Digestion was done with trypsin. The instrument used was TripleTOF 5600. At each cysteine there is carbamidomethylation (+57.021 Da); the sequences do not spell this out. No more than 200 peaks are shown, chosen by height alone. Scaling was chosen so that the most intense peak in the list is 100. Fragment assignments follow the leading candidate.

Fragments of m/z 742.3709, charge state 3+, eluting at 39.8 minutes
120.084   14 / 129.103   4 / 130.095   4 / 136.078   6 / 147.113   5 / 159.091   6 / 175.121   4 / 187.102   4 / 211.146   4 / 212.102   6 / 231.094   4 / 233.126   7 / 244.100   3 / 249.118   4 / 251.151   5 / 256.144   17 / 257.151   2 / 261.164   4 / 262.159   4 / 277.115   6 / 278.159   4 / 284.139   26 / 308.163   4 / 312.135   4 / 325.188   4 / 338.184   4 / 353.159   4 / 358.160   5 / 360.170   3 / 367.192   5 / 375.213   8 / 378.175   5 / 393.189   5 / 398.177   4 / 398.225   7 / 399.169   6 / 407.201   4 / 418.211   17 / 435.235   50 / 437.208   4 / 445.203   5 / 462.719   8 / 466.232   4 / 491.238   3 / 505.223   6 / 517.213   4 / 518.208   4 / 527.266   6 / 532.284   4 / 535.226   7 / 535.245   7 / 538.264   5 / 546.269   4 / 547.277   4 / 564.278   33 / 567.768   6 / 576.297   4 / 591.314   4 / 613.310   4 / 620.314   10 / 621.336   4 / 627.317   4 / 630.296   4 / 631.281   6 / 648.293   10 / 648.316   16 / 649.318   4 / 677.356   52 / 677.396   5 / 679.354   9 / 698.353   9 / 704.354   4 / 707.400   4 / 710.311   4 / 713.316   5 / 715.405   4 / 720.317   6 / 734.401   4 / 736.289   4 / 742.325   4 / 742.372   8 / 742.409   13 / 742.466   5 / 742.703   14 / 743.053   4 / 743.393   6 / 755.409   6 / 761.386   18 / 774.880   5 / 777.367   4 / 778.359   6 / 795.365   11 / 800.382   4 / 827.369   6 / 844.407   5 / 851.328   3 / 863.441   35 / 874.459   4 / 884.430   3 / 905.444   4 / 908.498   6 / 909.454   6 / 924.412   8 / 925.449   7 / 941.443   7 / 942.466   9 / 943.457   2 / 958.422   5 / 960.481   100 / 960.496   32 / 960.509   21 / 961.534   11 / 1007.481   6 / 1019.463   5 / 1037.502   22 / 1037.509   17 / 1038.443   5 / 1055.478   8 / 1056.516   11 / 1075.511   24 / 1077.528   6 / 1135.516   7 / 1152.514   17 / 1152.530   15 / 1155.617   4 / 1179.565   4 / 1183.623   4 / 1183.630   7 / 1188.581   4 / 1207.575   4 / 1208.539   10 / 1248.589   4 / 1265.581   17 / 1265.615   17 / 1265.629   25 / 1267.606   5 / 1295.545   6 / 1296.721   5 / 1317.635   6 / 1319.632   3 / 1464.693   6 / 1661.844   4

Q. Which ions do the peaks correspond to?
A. 175.121 (y_1); 338.184 (y_2); 435.235 (y_3); 564.278 (y_4); 677.356 (y_5); 863.441 (y_6); 960.496 (y_7); 1075.511 (y_8); 538.264 (y_8++); 1317.635 (y_10); 1464.693 (y_11); 1056.516 (y_17++); 211.146 (b_2); 325.188 (b_3); 648.316 (b_6); 761.386 (b_7); 1037.502 (b_9); 1265.615 (b_11); 774.880 (b_13++); 1661.844 (b_14); 418.211 (y_3-NH3); 546.269 (y_4-H2O); 942.466 (y_7-H2O); 943.457 (y_7-NH3); 308.163 (b_3-NH3); 630.296 (b_6-H2O); 631.281 (b_6-NH3); 1248.589 (b_11-NH3); 620.314 (a_6); 742.372 (p+++); 358.160 (int(ELD)); 399.169 (int(DPW)); 535.226 (int(PNGEH)); 136.078 (imm Y); 159.091 (imm W); 649.318 (b_6 M+1); 742.703 (p+++ M+1)

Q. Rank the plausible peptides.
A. IPNGEHLFELDPWLEPYR (0.99)